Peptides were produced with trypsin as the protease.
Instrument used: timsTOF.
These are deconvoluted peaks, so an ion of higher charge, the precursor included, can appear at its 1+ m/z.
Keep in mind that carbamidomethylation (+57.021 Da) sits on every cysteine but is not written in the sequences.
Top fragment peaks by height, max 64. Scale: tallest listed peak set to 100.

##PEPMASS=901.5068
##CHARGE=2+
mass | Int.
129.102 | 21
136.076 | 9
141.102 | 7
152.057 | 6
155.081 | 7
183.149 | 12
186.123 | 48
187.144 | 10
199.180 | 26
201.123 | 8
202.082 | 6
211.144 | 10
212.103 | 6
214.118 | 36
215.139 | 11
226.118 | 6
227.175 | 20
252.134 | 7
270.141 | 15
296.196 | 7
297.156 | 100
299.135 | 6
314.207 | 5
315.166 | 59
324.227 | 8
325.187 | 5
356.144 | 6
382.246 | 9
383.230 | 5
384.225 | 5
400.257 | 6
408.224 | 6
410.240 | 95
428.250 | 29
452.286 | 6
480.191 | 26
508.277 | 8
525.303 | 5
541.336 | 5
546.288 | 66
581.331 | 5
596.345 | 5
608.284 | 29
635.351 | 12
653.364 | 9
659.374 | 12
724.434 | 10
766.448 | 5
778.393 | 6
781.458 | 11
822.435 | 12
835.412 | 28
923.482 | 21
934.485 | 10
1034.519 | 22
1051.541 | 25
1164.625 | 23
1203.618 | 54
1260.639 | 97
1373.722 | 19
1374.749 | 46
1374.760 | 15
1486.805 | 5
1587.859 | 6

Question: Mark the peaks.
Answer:
- 546.288: y(5)+
- 659.374: y(6)+
- 822.435: y(7)+
- 923.482: y(8)+
- 1051.541: y(9)+
- 1164.625: y(10)+
- 1374.760: y(12)+
- 227.175: b(2)+
- 314.207: b(3)+
- 428.250: b(4)+
- 525.303: b(5)+
- 129.102: y(1)-H2O+
- 1034.519: y(9)-NH3+
- 296.196: b(3)-H2O+
- 410.240: b(4)-H2O+
- 508.277: b(5)-NH3+
- 199.180: a(2)+
- 400.257: a(4)+
- 297.156: internal-LSN-H2O
- 299.135: internal-SNP
- 315.166: internal-LSN
- 324.227: internal-PLL
- 325.187: internal-NPL
- 452.286: internal-PLLQ
- 136.076: imm(Y)

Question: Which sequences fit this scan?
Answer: {"LLSNPLLQTYLPNSTK": "very strong, 99%"}

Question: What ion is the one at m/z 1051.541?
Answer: The ion at m/z 1051.541 is y(9)+, corresponding to the last 9 residues (QTYLPNSTK), charge 1+.

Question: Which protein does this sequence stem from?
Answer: Protein HID1 (Hid1, Q8R1F6), residues 348 to 363.

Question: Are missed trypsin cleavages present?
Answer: Count: 0.